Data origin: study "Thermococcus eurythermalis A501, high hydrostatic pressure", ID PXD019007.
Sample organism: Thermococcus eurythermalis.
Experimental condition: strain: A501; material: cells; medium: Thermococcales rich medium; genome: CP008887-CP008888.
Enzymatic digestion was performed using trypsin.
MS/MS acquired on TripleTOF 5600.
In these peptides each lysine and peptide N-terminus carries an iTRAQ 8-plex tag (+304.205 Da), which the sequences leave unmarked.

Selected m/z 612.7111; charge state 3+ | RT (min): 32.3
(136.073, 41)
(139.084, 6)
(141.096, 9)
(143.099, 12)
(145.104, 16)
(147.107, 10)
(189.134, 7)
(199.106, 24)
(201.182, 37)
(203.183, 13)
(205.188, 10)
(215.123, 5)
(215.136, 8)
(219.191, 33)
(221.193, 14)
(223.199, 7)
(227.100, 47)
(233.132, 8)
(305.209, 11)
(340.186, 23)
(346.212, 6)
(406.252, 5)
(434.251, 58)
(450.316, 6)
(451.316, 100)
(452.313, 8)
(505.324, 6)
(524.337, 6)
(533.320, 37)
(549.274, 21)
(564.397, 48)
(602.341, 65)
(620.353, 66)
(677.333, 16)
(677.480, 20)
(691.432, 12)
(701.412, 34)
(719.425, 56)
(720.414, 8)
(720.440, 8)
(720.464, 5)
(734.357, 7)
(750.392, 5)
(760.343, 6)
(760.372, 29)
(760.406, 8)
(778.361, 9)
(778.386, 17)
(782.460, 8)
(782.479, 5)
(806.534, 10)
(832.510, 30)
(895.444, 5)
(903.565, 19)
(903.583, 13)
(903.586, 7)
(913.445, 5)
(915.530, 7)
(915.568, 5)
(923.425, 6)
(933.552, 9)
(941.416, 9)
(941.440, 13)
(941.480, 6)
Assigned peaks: y1 (451.316) | y2 (564.397) | y3 (677.480) | y4 (806.534) | y5 (903.583) | b1 (434.251) | b2 (533.320) | b3 (620.353) | b4 (719.425) | b5 (832.510) | b6 (933.552) | b3-H2O (602.341) | b4-H2O (701.412) | b6-H2O (915.530) | a2 (505.324) | int(TP) (199.106) | int(PE) (227.100) | int(PEL) (340.186) | intact tag (305.209)
Suggested sequence: EVSVLTPELIK (confident)
Molecular formula: C70[13C]14H146N18[15N]2O24
Calculated mass: 1835.1229 Da
Precursor mass error: -6.2 ppm
Intensity explained: 57%
Cleavages seen: 10 of 10
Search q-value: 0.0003
Source protein: Phenylalanine--tRNA ligase alpha subunit (pheS, A0A097QUM2)
Neutral mass: 1835.111 Da